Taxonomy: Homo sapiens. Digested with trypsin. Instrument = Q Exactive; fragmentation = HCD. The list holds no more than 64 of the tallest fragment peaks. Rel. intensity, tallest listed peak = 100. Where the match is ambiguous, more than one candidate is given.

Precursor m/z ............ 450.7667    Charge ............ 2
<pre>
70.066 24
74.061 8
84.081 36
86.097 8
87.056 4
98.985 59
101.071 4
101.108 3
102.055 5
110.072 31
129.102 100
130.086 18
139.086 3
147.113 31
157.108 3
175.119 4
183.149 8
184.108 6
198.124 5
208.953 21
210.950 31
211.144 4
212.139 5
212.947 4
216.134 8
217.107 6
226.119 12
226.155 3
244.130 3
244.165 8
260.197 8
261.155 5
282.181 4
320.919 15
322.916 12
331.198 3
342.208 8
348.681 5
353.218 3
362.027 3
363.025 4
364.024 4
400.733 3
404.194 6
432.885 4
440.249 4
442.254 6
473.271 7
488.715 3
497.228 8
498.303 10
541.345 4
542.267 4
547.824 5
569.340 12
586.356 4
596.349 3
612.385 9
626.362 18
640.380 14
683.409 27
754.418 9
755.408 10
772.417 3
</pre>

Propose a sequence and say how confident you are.
  RIVEAANK (very high)

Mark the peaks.
84.081 -> immonium K-NH3, 86.097 -> immonium L/I, 87.056 -> immonium N, 101.108 -> immonium K, 102.055 -> immonium E, 129.102 -> y1-H2O, 130.086 -> y1-NH3, 147.113 -> y1, 244.130 -> y2-NH3, 261.155 -> y2, 442.254 -> parent-NH3²⁺, 498.303 -> b4, 541.345 -> a5, 569.340 -> b5, 612.385 -> a6, 640.380 -> b6, 754.418 -> b7